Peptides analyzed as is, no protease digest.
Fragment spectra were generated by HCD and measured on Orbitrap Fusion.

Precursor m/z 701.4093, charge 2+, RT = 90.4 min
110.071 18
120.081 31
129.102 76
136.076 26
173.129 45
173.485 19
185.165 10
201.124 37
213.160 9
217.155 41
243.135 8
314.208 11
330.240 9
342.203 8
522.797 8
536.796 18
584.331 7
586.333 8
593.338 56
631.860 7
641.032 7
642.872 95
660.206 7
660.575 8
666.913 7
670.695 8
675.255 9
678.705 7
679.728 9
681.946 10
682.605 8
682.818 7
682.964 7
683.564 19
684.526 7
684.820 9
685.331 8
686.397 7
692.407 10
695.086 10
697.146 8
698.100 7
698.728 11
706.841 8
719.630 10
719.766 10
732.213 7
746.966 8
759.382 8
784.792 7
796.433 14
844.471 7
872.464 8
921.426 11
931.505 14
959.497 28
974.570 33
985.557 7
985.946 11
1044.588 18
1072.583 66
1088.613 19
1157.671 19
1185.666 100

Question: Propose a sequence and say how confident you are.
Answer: SLINPDRYIIVV (prob. 0.99)

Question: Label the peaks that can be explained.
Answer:
  217.155 y2
  330.240 y3
  974.570 y8
  1088.613 y9
  201.124 b2
  314.208 b3
  796.433 b7
  959.497 b8
  1072.583 b9
  536.796 b9(2+)
  1185.666 b10
  593.338 b10(2+)
  642.872 b11(2+)
  584.331 b10-18(2+)
  173.129 a2
  931.505 a8
  1044.588 a9
  1157.671 a10
  692.407 prec-18(2+)
  185.165 IV-28 internal
  213.160 IV internal
  136.076 imm. Y

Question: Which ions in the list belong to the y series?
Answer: y2, y3, y8 and y9.

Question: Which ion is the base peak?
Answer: m/z 1185.666 is due to b10, that is, the first 10 residues (SLINPDRYII), charge 1+.

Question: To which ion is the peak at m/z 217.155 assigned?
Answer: m/z 217.155 is identified as y2, representing the last 2 residues (VV), charge 1+.

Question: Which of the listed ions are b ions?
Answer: b2, b3, b7, b8, b9, b10 and b11.